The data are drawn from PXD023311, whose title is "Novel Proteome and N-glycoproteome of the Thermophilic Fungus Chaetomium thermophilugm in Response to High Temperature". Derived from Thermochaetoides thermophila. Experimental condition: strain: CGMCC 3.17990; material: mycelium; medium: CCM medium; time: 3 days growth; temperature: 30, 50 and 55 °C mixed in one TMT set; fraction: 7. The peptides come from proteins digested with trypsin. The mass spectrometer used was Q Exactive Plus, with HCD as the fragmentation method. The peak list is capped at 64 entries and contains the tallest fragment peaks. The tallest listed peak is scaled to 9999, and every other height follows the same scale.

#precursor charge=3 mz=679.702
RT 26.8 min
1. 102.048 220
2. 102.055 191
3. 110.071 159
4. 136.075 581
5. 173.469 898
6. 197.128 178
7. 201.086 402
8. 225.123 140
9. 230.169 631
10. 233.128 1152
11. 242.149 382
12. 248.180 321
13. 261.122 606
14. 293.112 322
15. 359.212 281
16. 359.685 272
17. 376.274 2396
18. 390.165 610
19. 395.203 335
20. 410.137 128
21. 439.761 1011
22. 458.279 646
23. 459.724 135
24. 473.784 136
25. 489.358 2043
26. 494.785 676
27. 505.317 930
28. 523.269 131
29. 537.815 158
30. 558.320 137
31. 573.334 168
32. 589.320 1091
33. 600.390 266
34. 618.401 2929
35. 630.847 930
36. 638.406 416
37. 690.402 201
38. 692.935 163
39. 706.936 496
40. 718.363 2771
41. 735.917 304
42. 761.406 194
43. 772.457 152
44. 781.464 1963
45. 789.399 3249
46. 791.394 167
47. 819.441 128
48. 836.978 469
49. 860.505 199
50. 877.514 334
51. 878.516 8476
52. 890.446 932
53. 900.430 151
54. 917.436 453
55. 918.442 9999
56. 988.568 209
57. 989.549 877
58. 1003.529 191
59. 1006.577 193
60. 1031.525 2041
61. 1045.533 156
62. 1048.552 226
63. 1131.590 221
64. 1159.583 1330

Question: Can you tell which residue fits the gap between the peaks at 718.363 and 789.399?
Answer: Between the peaks lies a gap of 71.036, matching alanine (A), for which the residue mass is 71.037.

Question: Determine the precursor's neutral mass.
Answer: First m/z − 1.00728, then × 3: 2036.084 Da.

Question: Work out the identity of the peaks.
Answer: 376.274 (y1 +K(+229.16)); 489.358 (y2 +L); 618.401 (y3 +E); 781.464 (y4 +Y); 878.516 (y5 +P); 439.761 (y5 2+); 1006.577 (y6 +Q); 359.212 (b1 +(+229.16)-E); 458.279 (b2 +V); 589.320 (b3 +M); 718.363 (b4 +E); 789.399 (b5 +A); 918.442 (b6 +E); 1031.525 (b7 +I); 1159.583 (b8 +Q); 600.390 (y3-H2O); 860.505 (y5-H2O); 988.568 (y6-H2O); 989.549 (y6-NH3); 494.785 (y6-H2O 2+); 900.430 (b6-H2O); 761.406 (a5); 890.446 (a6); 1003.529 (a7); 1131.590 (a8); 201.086 (internal EA); 233.128 (internal PY-CO); 242.149 (internal IQ); 261.122 (internal PY); 293.112 (internal YE); 390.165 (internal PYE); 102.055 (Imm-E); 136.075 (Imm-Y); 230.169 (cleaved tag)

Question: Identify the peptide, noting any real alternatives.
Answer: (+229.16)-EVMEAEIQPYELK(+229.16)
Estimated probability: 99%

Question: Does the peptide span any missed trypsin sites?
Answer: The peptide contains none.

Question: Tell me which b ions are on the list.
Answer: b1, b2, b3, b4, b5, b6, b7 and b8.

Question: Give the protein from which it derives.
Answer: Putative thiamin pyrophosphate binding protein (CTHT_0021400, G0S3I7, Chaetomium thermophilum), residues 288 to 300.